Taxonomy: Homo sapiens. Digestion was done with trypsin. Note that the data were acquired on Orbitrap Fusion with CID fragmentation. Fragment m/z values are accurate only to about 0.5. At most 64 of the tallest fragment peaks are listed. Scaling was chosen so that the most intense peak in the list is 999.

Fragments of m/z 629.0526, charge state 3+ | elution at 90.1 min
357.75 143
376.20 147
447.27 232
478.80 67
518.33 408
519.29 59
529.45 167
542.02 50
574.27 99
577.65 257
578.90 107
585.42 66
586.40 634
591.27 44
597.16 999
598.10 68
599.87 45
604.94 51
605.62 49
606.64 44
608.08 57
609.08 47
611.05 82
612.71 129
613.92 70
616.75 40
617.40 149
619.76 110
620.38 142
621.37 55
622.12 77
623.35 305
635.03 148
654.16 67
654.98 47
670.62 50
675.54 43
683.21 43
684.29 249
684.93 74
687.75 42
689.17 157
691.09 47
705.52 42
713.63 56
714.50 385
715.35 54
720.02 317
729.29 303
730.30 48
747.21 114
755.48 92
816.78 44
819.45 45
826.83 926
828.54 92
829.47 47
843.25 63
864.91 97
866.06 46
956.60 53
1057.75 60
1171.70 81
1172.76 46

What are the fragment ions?
- 376.20: y1 +K(tmt)
- 447.27: y2 +A
- 518.33: y3 +A
- 617.40: y4 +V
- 714.50: y5 +P
- 357.75: y5++
- 828.54: y6 +N
- 956.60: b6
- 478.80: b6++
- 1057.75: b7 +T
- 529.45: b7++
- 1171.70: b8 +N
- 586.40: b8++
- 684.29: b10++ +PV
- 720.02: b11++ +A
- 755.48: b12++ +A
- 635.03: b9++ or y10-H2O++
- 623.35: precursor-H2O+++
- 519.29: y3 M+1
- 715.35: y5 M+1
- 829.47: y6 M+1
- 1172.76: b8 M+1

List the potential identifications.
(tmt)-RNVMILTNPVAAK(tmt)
Chance of being right: 0.99
Also possible: none found

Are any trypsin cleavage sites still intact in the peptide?
The chain stayed uncut after R1, which makes 1.

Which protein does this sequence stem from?
Testin (TES, Q9UGI8), residues 89 to 101.